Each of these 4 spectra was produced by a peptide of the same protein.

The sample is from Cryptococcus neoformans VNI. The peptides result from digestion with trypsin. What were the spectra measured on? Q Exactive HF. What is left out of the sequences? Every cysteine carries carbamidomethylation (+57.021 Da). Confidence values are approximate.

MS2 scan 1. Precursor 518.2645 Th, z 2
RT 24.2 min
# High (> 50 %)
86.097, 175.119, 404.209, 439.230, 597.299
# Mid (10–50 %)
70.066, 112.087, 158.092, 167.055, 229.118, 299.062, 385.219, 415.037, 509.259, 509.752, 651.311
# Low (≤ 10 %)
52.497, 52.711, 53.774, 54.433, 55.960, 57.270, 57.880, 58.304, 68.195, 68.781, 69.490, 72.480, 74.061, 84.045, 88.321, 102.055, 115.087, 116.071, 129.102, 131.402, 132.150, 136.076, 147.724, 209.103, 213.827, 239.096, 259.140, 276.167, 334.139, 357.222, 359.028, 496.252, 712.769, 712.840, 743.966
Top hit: IDRPDYTR [strong, 95%]
Peak labels: {"imm(P)": 70.066, "imm(T)": 74.061, "imm(L/I)": 86.097, "imm(R-NH3)": 112.087, "imm(Y)": 136.076, "y1-NH3": 158.092, "y1": 175.119, "b2": 229.118, "y2-NH3": 259.140, "y2": 276.167, "a3": 357.222, "b3": 385.219, "y6(2+)": 404.209, "y3": 439.230, "precursor-H2O(2+)": 509.259, "precursor-NH3(2+)": 509.752, "b5": 597.299, "y5": 651.311}

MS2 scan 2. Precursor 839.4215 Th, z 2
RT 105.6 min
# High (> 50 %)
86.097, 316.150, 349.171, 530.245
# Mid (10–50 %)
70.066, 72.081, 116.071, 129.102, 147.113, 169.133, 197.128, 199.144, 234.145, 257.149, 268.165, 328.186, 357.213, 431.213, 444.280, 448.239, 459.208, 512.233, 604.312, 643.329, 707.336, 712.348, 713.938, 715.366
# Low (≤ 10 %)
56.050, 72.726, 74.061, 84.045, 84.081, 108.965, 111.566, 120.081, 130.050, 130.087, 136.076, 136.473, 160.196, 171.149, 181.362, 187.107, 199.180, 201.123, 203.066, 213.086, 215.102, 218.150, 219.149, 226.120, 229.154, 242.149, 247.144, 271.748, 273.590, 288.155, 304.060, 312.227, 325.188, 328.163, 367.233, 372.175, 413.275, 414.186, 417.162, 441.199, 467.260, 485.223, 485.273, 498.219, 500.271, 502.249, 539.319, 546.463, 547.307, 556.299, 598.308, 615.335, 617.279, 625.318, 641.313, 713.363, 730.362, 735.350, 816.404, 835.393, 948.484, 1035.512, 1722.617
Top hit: SDLE(me)ALSIQCVVDSK [strong, 90%]
Peak labels: {"imm(V)": 72.081, "imm(Q-NH3)": 84.045, "imm(K-NH3)": 84.081, "imm(L/I)": 86.097, "y1-H2O": 129.102, "y1-NH3": 130.087, "y1": 147.113, "internal VV-CO": 171.149, "internal E(me)A-CO": 187.107, "internal VV": 199.144, "internal LS": 201.123, "b2": 203.066, "internal E(me)A": 215.102, "internal LE(me)-CO": 229.154, "y2": 234.145, "internal IQ": 242.149, "internal LE(me)": 257.149, "a3": 288.155, "b3": 316.150, "internal LE(me)A": 328.186, "y3": 349.171, "internal DLE(me)": 372.175, "y4-NH3": 431.213, "b4-H2O": 441.199, "y4": 448.239, "b4": 459.208, "a5": 502.249, "b5-H2O": 512.233, "b5": 530.245, "y5": 547.307, "a6": 615.335, "b6-H2O": 625.318, "b6": 643.329, "y6": 707.336, "b7-H2O": 712.348, "b7": 730.362, "y7": 835.393, "y8": 948.484, "y9": 1035.512}

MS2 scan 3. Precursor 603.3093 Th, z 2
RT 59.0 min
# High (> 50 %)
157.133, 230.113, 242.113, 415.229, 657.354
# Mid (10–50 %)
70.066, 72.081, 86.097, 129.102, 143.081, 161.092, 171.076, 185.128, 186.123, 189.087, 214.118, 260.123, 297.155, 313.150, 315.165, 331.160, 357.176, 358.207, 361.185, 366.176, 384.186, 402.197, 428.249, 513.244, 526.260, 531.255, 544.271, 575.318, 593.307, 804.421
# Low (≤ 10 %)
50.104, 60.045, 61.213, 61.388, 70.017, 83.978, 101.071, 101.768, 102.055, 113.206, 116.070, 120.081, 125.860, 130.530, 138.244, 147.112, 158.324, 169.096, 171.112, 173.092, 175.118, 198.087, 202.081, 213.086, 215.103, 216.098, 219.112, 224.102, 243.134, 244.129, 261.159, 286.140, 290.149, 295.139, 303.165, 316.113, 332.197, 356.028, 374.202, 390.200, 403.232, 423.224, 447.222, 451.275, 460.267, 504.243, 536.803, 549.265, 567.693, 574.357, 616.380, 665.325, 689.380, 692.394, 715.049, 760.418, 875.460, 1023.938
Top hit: STAAAFLEGKPN [very strong, 99%]
Peak labels: {"a1": 60.045, "imm(P)": 70.066, "imm(L/I)": 86.097, "imm(E)": 102.055, "imm(F)": 120.081, "internal AA": 143.081, "a2": 161.092, "b2-H2O": 171.076, "internal TA": 173.092, "internal GK": 186.123, "b2": 189.087, "y2-NH3": 213.086, "internal AAA": 214.118, "internal AF": 219.112, "y2": 230.113, "b3-H2O": 242.113, "internal LE": 243.134, "internal TAA": 244.129, "b3": 260.123, "internal FL": 261.159, "internal AAF": 290.149, "internal EGK-H2O": 297.155, "a4": 303.165, "b4-H2O": 313.150, "internal EGK": 315.165, "b4": 331.160, "internal AFL": 332.197, "y3": 358.207, "internal AAAF": 361.185, "a5": 374.202, "b5-H2O": 384.186, "internal FLE": 390.200, "b5": 402.197, "internal AAFL": 403.232, "y4": 415.229, "internal LEGK": 428.249, "internal FLEG": 447.222, "y5-H2O": 526.260, "b6-H2O": 531.255, "y5": 544.271, "b6": 549.265, "y6": 657.354, "y7": 804.421, "y8": 875.460}

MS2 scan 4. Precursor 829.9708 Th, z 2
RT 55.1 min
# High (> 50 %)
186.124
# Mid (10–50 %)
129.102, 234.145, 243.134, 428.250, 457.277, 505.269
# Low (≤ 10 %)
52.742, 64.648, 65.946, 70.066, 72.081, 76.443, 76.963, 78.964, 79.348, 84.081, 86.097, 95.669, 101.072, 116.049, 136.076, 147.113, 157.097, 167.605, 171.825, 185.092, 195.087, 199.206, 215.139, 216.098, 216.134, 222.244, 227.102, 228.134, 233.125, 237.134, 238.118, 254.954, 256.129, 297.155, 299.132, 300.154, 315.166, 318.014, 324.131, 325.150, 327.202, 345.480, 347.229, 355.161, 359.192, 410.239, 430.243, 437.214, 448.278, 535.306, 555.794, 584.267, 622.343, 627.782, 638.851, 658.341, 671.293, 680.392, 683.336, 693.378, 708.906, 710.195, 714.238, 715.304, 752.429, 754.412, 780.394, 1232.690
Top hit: LEGKPNITLASSTISK [very strong, 99%]
Peak labels: {"imm(P)": 70.066, "imm(K-NH3)": 84.081, "imm(L/I)": 86.097, "y1-H2O": 129.102, "y1": 147.113, "a2": 215.139, "y2-H2O": 216.134, "y2": 234.145, "b2": 243.134, "internal EGK-H2O": 297.155, "b3": 300.154, "internal EGK": 315.166, "y3": 347.229, "internal LASS": 359.192, "b4-H2O": 410.239, "b4": 428.250, "y4": 448.278, "y5": 535.306, "y6": 622.343, "y13(2+)": 680.392, "y7": 693.378, "y14(2+)": 708.906, "b7": 752.429}

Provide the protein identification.
Glucose-methanol-choline oxidoreductase (CNAG_05258, J9VS38).

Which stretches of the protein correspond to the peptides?
IDRPDYTR (80-87), STAAAFLEGKPN (218-229), LEGKPNITLASSTISK (224-239), SDLEALSIQCVVDSK (291-305).

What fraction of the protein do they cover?
8% (45 of 588 residues).